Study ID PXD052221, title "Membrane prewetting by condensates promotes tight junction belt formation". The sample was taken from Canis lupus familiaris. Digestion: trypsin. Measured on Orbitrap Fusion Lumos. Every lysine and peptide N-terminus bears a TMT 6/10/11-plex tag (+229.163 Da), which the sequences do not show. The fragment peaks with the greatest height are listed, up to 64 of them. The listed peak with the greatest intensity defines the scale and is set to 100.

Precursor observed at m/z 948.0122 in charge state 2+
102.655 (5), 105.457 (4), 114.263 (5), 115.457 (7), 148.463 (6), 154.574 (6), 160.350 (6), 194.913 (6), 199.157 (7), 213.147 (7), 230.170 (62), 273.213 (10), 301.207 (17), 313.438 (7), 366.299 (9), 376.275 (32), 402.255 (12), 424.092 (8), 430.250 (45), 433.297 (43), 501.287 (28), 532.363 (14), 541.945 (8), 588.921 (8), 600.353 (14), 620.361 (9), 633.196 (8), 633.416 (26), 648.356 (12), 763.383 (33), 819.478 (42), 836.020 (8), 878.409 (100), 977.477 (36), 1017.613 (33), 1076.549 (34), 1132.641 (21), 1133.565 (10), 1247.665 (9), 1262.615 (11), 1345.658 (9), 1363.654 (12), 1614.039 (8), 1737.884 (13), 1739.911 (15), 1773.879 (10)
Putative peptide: AEAFDDVVGETVGK 0.99
Molecular formula: C78[13C]8H137N17[15N]2O28 | Intensity explained: 79% | Protein match: Microtubule-associated protein (MAP4, A0A8C0P3H4) | Taxon: Canis lupus | Measured neutral mass: 1894.010 Da | Order taken from the database: none
Annotated peaks:
  878.41 b(6)
  230.17 cleaved tag
  430.25 b(2)
  433.30 y(2)
  819.48 y(6)
  977.48 b(7)
  1076.55 b(8)
  763.38 b(5)
  1017.61 y(8)
  376.28 y(1)
  501.29 b(3)
  633.42 y(4)
  1132.64 y(9)
  301.21 b(1)
  532.36 y(3)
  1363.65 b(11)
  648.36 b(4)
  402.26 a(2)
  1262.62 b(10)
  1133.57 b(9)
  273.21 a(1)
  1345.66 b(11)-H2O
  1247.67 y(10)
  620.36 a(4)